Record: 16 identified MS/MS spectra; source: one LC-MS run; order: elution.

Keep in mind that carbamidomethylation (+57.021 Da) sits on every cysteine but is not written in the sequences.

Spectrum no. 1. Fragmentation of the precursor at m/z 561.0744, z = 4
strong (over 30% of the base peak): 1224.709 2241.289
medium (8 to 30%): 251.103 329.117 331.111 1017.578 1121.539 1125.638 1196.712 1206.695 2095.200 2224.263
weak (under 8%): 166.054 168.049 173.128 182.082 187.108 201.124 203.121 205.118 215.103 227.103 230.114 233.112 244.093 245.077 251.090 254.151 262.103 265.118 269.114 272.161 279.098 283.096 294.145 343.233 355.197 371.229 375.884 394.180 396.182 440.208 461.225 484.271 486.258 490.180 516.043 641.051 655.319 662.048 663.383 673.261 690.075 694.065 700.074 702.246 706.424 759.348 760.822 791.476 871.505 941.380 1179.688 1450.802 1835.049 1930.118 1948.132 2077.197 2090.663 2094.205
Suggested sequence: ASRRHFKNKVPEKQKLFQ (0.90)
From protein: Cytochrome c oxidase subunit 7A2, mitochondrial (COX7A2, P14406)
Residues the ladder does not order: A1-K9, P11-E12, Q14-K15
Annotation: y2 (294.145); y5 (663.383); y6 (791.476); y8 (1017.578); b9 (1125.638); b9+++ (375.884); b10 (1224.709); b12 (1450.802); b12+++ (484.271); b15 (1835.049); b16 (1948.132); b17 (2095.200); b10-H2O (1206.695); b16-H2O (1930.118); b17-H2O (2077.197); a10 (1196.712); PEK internal (355.197)

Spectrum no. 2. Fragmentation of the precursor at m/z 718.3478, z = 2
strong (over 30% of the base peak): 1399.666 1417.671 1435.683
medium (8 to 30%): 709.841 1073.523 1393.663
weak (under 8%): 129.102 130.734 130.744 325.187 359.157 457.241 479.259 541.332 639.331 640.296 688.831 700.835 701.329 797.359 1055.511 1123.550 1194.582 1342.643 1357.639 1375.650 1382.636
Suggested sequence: RGRPGDRYDGMVG (0.90)
From protein: Heterogeneous nuclear ribonucleoprotein K (HNRNPK, P61978)
Residues the ladder does not order: G2-D6, R7-D9, G10-G13
Annotation: y7 (797.359); y12++ (640.296); b6 (639.331); b9 (1073.523); b9-H2O (1055.511); b12-H2O (1342.643); precursor-NH3++ (709.841); precursor (1435.683)

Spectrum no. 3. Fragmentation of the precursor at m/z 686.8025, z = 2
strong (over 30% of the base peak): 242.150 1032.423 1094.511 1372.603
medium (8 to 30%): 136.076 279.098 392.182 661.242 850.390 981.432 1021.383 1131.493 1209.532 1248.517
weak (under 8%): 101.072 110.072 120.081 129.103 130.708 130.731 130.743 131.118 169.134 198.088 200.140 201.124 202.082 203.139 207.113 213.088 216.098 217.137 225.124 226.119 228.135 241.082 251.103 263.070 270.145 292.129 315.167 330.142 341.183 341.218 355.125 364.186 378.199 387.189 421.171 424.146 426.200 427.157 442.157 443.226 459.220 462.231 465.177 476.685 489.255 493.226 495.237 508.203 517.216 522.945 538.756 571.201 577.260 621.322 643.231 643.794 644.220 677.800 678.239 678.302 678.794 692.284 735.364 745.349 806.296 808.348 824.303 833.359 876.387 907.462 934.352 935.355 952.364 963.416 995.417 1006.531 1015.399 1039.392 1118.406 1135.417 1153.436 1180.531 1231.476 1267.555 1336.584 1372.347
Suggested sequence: YDLMDNKDKGSS (0.90)
From protein: Extended synaptotagmin-1 (ESYT1, Q9BSJ8)
Residues the ladder does not order: K9-G10
Annotation: y4 (378.199); y5 (493.226); y6 (621.322); y7 (735.364); y8 (850.390); y9 (981.432); y10 (1094.511); y11 (1209.532); b2 (279.098); b3 (392.182); b8 (995.417); b10 (1180.531); b11 (1267.555); y8-NH3 (833.359); y9-H2O (963.416); y10-H2O++ (538.756); a2 (251.103); a3 (364.186); precursor-H2O++ (677.800); precursor (1372.603); Imm-Y (136.076)

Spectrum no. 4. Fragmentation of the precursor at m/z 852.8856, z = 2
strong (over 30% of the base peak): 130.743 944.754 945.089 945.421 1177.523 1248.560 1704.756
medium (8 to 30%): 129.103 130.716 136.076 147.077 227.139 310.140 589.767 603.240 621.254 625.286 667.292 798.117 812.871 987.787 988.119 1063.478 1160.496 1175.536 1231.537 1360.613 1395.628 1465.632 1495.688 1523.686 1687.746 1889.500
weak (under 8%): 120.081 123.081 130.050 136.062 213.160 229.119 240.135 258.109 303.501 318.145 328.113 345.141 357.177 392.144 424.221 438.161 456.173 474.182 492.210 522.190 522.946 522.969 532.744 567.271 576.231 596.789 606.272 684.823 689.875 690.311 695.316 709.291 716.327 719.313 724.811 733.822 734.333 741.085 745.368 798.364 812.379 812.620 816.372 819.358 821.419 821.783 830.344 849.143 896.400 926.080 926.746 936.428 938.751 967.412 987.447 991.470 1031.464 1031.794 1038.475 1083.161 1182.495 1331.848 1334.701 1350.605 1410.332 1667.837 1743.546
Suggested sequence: [-17.0265]-QKPWSQHYHQGYY (0.90)
From protein: Heterogeneous nuclear ribonucleoprotein U (HNRNPU, Q00839)
Residues the ladder does not order: Q1-K2, P3-W4, S5-Q6, Q10-G11
Annotation: y2 (345.141); y5 (667.292); y6 (830.344); y7 (967.412); y9 (1182.495); y11 (1465.632); b2 (240.135); b8 (1038.475); b9 (1175.536); b11 (1360.613); b12 (1523.686); y11-NH3++ (724.811); a12 (1495.688); precursor (1704.756); Imm-Y (136.076)

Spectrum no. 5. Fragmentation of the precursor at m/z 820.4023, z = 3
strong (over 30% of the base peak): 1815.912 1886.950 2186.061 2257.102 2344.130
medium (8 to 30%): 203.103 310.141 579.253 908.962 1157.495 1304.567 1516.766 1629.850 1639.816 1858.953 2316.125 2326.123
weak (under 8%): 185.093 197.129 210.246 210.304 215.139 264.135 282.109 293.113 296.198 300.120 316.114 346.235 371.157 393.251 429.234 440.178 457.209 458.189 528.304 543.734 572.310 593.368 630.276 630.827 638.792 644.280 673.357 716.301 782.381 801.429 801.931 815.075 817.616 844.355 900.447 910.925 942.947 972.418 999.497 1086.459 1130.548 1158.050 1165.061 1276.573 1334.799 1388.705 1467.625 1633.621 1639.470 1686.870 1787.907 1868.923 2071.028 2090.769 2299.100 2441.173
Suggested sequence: SNRQTRLEFQQQLGEAPSDASP (0.99)
From protein: Bublin coiled-coil protein (BBLN, Q9BUW7)
Residues the ladder does not order: S1-Q10, P17-S18
Annotation: y2 (203.103); b10++ (630.827); b11 (1388.705); b12 (1516.766); b13 (1629.850); b14 (1686.870); b15 (1815.912); b16 (1886.950); b18 (2071.028); b19 (2186.061); b20 (2257.102); b21 (2344.130); y2-H2O (185.093); y4-H2O (371.157); y5-H2O (458.189); b16-H2O (1868.923); b21-H2O (2326.123); a15 (1787.907); a16 (1858.953); a21 (2316.125); PSD-H2O internal (282.109); PSD internal (300.120)

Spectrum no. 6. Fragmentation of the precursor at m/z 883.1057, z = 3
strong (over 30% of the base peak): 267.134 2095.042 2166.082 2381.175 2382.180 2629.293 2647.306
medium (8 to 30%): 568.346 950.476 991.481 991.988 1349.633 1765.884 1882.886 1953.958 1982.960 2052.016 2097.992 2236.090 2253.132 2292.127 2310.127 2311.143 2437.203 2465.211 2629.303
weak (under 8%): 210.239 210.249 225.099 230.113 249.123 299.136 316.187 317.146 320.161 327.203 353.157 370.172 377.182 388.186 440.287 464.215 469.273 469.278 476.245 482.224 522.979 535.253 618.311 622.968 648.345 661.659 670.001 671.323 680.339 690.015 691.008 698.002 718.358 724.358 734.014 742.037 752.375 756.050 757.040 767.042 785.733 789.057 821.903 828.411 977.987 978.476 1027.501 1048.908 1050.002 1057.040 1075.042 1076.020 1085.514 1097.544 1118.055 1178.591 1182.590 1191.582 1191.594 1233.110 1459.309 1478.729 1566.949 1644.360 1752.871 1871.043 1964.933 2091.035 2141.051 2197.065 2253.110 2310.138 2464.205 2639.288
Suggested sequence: SHQKRTPDFHDKYGNAVLASGATF (0.99)
From protein: Cytochrome c oxidase subunit 7B, mitochondrial (COX7B, P24311)
Residues the ladder does not order: S1-H2, K4-D8, H10-D11, K12-A16, T23-F24
Annotation: y2 (267.134); y5 (482.224); b2 (225.099); b3 (353.157); b8 (950.476); b9 (1097.544); b11 (1349.633); b16 (1882.886); b17++ (991.481); b18 (2095.042); b19 (2166.082); b20 (2253.110); b21 (2310.138); b22 (2381.175); y2-H2O (249.123); y3-H2O (320.161); y4-H2O (377.182); y5-H2O (464.215); y6-H2O (535.253); b17-NH3 (1964.933); b19-NH3++ (1075.042); b20-NH3 (2236.090); b20-H2O++ (1118.055); b21-H2O (2292.127); b23-H2O (2464.205); b23-NH3 (2465.211); b23-NH3++ (1233.110); precursor (2647.306); GAT internal (230.113); SGAT internal (317.146); b22 isotope (2382.180)

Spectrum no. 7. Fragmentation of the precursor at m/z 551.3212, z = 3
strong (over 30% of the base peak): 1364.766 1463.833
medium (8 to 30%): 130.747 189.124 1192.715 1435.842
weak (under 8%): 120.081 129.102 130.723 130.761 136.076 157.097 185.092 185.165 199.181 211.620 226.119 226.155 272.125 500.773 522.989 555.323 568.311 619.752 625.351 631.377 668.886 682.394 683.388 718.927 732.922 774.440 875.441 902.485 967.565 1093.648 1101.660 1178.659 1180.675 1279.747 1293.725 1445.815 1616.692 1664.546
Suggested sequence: SPSPKAGAATGRIVAVIG (0.90)
From protein: ATP synthase F(1) complex subunit beta, mitochondrial (ATP5F1B, P06576)
Residues the ladder does not order: S1-P2, P4-A6, G7-V14, I17-G18
Annotation: y2 (189.124); b2 (185.092); b3 (272.125); b6 (568.311); b14 (1293.725); b15 (1364.766); b16 (1463.833); b16-H2O (1445.815); a2 (157.097); a16 (1435.842); PK internal (226.155)

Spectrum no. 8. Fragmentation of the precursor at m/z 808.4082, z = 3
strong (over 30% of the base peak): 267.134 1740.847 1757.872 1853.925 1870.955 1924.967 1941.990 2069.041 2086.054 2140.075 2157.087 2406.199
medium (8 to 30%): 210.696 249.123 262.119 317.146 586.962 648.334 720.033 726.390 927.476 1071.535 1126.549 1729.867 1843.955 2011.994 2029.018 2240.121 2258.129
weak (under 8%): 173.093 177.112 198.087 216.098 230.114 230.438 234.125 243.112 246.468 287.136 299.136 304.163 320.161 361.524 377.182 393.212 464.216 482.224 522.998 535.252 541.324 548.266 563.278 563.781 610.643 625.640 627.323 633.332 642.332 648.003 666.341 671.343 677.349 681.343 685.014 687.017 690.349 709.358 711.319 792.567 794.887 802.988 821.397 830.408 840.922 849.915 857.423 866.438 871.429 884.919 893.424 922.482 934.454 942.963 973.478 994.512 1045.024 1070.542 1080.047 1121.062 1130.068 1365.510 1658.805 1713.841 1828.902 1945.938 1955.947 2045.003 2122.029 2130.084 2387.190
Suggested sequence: QKRTPDFHDKYGNAVLASGATF (0.99)
From protein: Cytochrome c oxidase subunit 7B, mitochondrial (COX7B, P24311)
Residues the ladder does not order: Q1-D6, F7-D9, Y11-A14
Annotation: y2 (267.134); y5 (482.224); y7 (666.341); b6 (726.390); b9++ (563.278); b10++ (627.323); b14 (1658.805); b15 (1757.872); b16 (1870.955); b17 (1941.990); b18 (2029.018); b19 (2086.054); b20 (2157.087); b21 (2258.129); y2-H2O (249.123); y3-H2O (320.161); y4-H2O (377.182); y5-H2O (464.216); y6-H2O (535.252); y7-H2O (648.334); b6-NH3 (709.358); b14-NH3++ (821.397); b15-NH3 (1740.847); b16-NH3 (1853.925); b16-NH3++ (927.476); b17-NH3 (1924.967); b18-NH3 (2011.994); b20-NH3 (2140.075); b20-NH3++ (1070.542); b21-H2O (2240.121); b21-NH3++ (1121.062); a15 (1729.867); AT internal (173.093); ASG-H2O internal (198.087); ASG internal (216.098); GAT internal (230.114); ASGA internal (287.136); SGAT internal (317.146)

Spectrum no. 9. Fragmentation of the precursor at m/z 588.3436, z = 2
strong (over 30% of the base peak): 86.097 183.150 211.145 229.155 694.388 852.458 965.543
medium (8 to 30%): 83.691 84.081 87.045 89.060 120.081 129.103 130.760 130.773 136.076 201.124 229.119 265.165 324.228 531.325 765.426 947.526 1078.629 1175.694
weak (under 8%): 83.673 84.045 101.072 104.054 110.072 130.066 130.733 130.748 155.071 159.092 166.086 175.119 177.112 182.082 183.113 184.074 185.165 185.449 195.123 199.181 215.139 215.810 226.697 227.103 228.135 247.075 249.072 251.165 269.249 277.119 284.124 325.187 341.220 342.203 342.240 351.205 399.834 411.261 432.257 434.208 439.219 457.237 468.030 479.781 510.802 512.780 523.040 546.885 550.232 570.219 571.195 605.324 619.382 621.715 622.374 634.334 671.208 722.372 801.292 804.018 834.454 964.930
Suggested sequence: PLLSAYVGRLS (0.99)
From protein: Glutathione S-transferase P (GSTP1, P09211)
Residues the ladder does not order: G8-S11
Annotation: y4 (432.257); y5 (531.325); y6 (694.388); y7 (765.426); y8 (852.458); y9 (965.543); y10 (1078.629); b2 (211.145); b3 (324.228); b4 (411.261); y2-H2O (201.124); y8-H2O (834.454); y9-H2O (947.526); a2 (183.150); Imm-L/I (86.097); Imm-Y (136.076)

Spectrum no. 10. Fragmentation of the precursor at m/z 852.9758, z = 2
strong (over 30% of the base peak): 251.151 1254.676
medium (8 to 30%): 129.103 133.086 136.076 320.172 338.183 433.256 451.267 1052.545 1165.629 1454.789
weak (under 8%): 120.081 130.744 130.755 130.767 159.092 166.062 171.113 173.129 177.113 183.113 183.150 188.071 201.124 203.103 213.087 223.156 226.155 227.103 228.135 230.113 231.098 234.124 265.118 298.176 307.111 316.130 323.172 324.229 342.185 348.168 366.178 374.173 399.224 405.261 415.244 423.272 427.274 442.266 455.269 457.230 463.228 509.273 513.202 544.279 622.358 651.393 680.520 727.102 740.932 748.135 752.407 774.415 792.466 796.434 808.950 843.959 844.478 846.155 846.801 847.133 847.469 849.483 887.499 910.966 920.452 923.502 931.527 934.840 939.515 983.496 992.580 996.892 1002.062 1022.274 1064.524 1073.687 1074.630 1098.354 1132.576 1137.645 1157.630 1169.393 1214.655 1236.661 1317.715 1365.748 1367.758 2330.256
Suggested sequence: IHSLPPEGKLGIMELA (0.90)
From protein: Cytochrome c oxidase subunit 8A, mitochondrial (COX8A, P10176)
Residues the ladder does not order: P6-E7, G8-I12, M13-A16
Annotation: y4 (463.228); y9 (931.527); y11 (1157.630); y12 (1254.676); y13 (1367.758); y14 (1454.789); y15++ (796.434); b2 (251.151); b3 (338.183); b4 (451.267); b7 (774.415); y12-H2O (1236.661); b3-H2O (320.172); b4-H2O (433.256); a2 (223.156); a4 (423.272); precursor-H2O++ (843.959); LG internal (171.113); SL-CO internal (173.129); SL-H2O internal (183.113); SL internal (201.124); PE internal (227.103); SLP internal (298.176); IME internal (374.173); PPEGK internal (509.273); PPEGKL internal (622.358)

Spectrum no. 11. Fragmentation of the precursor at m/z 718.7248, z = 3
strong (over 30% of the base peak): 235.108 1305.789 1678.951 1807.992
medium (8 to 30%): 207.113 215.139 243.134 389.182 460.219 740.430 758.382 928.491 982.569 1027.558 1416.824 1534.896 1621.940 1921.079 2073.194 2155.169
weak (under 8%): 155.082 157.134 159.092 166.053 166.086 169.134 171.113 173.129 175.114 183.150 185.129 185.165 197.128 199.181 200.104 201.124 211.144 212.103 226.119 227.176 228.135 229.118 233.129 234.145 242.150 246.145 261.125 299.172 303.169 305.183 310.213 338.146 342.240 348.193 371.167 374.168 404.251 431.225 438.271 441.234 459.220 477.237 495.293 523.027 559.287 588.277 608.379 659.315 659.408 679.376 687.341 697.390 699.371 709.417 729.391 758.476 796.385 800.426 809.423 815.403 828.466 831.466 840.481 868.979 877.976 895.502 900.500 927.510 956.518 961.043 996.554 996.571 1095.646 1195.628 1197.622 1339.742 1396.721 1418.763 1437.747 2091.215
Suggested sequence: AGAPYQAVGLVQGTTPVLQGLN (0.90)
From protein: D-3-phosphoglycerate dehydrogenase (PHGDH, O43175)
Residues the ladder does not order: A1-A3, P4-Y5, Q12-T15, P16-L18, L21-N22
Annotation: y2 (246.145); y3 (303.169); y4 (431.225); y7 (740.430); b3 (200.104); b5 (460.219); b6 (588.277); b7 (659.315); b8 (758.382); b9 (815.403); b10 (928.491); b11 (1027.558); y2-H2O (228.135); y2-NH3 (229.118); b15-H2O (1396.721)
Probably mixed in: YALEGSTQPLLSHVALAVASK (3+, m/z 719.06): y2 (234.145); b2 (235.108); y3 (305.183); b3 (348.193); y4 (404.251); b4 (477.237); y7 (659.408); y8 (758.476); y10 (982.569); y11 (1095.646); y13 (1305.789); y15 (1534.896); y17 (1678.951); y18 (1807.992); y19 (1921.079)

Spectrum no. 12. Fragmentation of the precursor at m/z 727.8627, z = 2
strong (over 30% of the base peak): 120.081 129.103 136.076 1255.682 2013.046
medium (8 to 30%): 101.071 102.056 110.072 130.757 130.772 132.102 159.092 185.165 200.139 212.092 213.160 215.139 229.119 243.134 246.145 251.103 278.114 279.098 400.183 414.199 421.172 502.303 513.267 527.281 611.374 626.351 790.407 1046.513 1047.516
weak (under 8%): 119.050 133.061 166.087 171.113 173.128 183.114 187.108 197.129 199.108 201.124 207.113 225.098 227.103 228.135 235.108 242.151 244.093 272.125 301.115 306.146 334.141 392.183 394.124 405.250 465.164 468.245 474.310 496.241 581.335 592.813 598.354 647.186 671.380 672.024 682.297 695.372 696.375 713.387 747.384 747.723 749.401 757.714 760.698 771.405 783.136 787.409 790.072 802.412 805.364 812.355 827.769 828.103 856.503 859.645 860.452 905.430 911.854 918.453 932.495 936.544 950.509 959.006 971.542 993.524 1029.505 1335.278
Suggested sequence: IVGDQISFADYNL (0.99)
From protein: Glutathione S-transferase P (GSTP1, P09211)
Residues the ladder does not order: I1-V2, G3-Q5, A9-D10
Annotation: y1 (132.102); y2 (246.145); b2 (213.160); b5 (513.267); b6 (626.351); b7 (713.387); b8 (860.452); b10 (1046.513); y2-H2O (228.135); y2-NH3 (229.119); y3-NH3 (392.183); b5-NH3 (496.241); b7-H2O (695.372); a2 (185.165); a6 (598.354); VGD internal (272.125); GDQ internal (301.115); SFA internal (306.146); FAD internal (334.141); VGDQ internal (400.183); GDQI internal (414.199); SFAD internal (421.172); Imm-Q (101.071); Imm-F (120.081); Imm-Y (136.076)

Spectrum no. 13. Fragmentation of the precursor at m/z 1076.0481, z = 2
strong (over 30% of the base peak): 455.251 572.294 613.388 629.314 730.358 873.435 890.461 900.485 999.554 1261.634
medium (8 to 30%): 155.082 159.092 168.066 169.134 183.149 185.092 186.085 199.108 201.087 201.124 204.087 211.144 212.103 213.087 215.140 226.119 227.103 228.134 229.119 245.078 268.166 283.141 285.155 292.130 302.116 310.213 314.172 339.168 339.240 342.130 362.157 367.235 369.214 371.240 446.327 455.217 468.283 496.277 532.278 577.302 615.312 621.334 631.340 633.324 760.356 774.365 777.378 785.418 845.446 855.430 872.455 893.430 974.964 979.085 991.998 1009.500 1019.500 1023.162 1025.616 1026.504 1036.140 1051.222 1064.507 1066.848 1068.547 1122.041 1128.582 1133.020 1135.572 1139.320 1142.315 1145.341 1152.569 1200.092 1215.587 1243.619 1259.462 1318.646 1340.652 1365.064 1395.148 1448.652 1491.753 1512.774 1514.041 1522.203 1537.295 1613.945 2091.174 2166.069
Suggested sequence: LAELNSYVPVTAYTGPLVED (0.90)
From protein: Ubiquitin-like modifier-activating enzyme 1 (UBA1, P22314)
Residues the ladder does not order: L1-E3, L4-V8, P9-A12, P16-L17, V18-D20
Annotation: y3 (362.157); y5 (572.294); y6 (629.314); y7 (730.358); y8 (893.430); y12 (1261.634); b3 (314.172); b8 (890.461); y2-H2O (245.078); y12-H2O (1243.619); b7-NH3 (774.365); b8-H2O (872.455); b8-NH3 (873.435); GPL internal (268.166); PLV internal (310.213); GPLV internal (367.235); PVTA internal (369.214); PVTAY internal (532.278); PVTAYT internal (633.324)

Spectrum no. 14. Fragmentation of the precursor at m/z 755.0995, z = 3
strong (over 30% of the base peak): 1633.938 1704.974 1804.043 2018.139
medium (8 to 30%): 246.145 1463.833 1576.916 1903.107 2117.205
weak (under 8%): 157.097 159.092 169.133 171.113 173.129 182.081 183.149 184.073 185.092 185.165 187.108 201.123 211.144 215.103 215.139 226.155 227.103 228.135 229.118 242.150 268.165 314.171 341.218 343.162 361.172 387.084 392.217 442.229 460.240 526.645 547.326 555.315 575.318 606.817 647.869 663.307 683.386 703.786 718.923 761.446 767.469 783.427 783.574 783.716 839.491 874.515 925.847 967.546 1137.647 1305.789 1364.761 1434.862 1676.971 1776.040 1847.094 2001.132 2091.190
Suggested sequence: SPSPKAGAATGRIVAVIGAVVDVQ (0.90)
From protein: ATP synthase F(1) complex subunit beta, mitochondrial (ATP5F1B, P06576)
Residues the ladder does not order: S1-P2, S3-A15
Annotation: y2 (246.145); y3 (361.172); y4 (460.240); b2 (185.092); b15 (1364.761); b16 (1463.833); b17 (1576.916); b18 (1633.938); b19 (1704.974); b20 (1804.043); b21 (1903.107); b22 (2018.139); b23 (2117.205); y2-H2O (228.135); y2-NH3 (229.118); y3-H2O (343.162); y4-H2O (442.229); y8-NH3 (783.427); y18-H2O++ (839.491); a2 (157.097); a19 (1676.971); a20 (1776.040); VA internal (171.113); VD-CO internal (187.108); VD internal (215.103); PK internal (226.155); IGA internal (242.150); VVD internal (314.171); AVIG internal (341.218)

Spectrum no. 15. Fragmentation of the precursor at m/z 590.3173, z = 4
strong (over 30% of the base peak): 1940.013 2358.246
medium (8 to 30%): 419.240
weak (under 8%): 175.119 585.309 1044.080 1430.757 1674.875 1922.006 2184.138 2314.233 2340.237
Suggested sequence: [+42.0106]-TERRVPFSLLRGPSWDPFR (0.90)
From protein: Heat shock protein beta-1 (HSPB1, P04792)
Residues the ladder does not order: T1-R4, P6-F7, S8-D16, P17-F18
Annotation: y1 (175.119); y3 (419.240); y12 (1430.757); y14 (1674.875); b4 (585.309); b16 (1940.013); b18 (2184.138); b16-H2O (1922.006); precursor (2358.246)

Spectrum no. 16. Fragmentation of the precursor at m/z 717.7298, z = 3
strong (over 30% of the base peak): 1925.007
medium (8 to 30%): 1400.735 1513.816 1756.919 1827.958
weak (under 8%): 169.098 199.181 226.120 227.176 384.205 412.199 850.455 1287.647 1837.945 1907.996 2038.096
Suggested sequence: LLPAGWILSHLETYRRPE (0.90)
From protein: Cytochrome c oxidase subunit 8A, mitochondrial (COX8A, P10176)
Residues the ladder does not order: S9-E18
Annotation: y10 (1287.647); y11 (1400.735); y12 (1513.816); y13++ (850.455); y14 (1756.919); y15 (1827.958); y16 (1925.007); y17 (2038.096); b2 (227.176); y16-NH3 (1907.996); a2 (199.181); PA internal (169.098); PAG internal (226.120); PAGW internal (412.199)

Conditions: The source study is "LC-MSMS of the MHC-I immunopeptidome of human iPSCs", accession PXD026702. The sample analysed here came from Homo sapiens. Experimental condition: strain: Fibro-iPSC; material: cells; treatment: untreated; extract: MHC class I immunoprecipitation (W6/32). These peptides were analyzed without prior protease digestion. Data acquired on Q Exactive HF.